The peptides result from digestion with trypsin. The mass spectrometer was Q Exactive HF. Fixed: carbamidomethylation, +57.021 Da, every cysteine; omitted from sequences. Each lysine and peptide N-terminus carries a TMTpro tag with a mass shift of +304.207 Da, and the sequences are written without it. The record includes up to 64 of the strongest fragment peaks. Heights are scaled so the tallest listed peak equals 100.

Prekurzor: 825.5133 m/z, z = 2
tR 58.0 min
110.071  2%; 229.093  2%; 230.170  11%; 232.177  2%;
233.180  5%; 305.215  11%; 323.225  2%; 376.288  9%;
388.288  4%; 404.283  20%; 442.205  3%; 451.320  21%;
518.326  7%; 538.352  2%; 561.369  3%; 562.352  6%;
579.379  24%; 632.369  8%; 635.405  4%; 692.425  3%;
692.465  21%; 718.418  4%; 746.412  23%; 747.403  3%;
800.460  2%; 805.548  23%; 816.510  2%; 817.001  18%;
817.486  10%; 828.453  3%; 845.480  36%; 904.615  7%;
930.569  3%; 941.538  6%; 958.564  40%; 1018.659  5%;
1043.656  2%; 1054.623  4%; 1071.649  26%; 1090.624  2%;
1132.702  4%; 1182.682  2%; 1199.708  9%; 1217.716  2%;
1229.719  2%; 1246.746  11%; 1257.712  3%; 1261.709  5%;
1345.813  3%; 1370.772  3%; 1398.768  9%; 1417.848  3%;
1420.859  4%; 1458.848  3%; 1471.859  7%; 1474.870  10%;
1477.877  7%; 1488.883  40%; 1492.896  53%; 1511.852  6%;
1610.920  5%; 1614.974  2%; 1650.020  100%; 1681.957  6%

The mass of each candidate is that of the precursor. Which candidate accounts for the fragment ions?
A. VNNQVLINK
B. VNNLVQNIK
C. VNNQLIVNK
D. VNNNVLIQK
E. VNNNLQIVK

VNNNVLIQK, listed as D. How many b and y ions match? 8 for A, 8 for B, 8 for C, 16 for D and 10 for E.

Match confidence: 99%
Fragment ions:
int NN 229.09
intact tag 305.22
a1 376.29
b1 404.28
int NNNV 442.21
y1 451.32
b2 518.33
y2-H2O 561.37
y2-NH3 562.35
y2 579.38
b3 632.37
y3 692.47
a4 718.42
b4 746.41
y4 805.55
precursor-H2O 2+ 816.51
precursor-NH3 2+ 817.00
a5 817.49
b5-NH3 828.45
b5 845.48
y5 904.62
a6 930.57
b6-NH3 941.54
b6 958.56
y6 1018.66
a7 1043.66
b7-NH3 1054.62
b7 1071.65
y7 1132.70
b8-NH3 1182.68
b8 1199.71
y8-NH3 1229.72
y8 1246.75
precursor 1650.02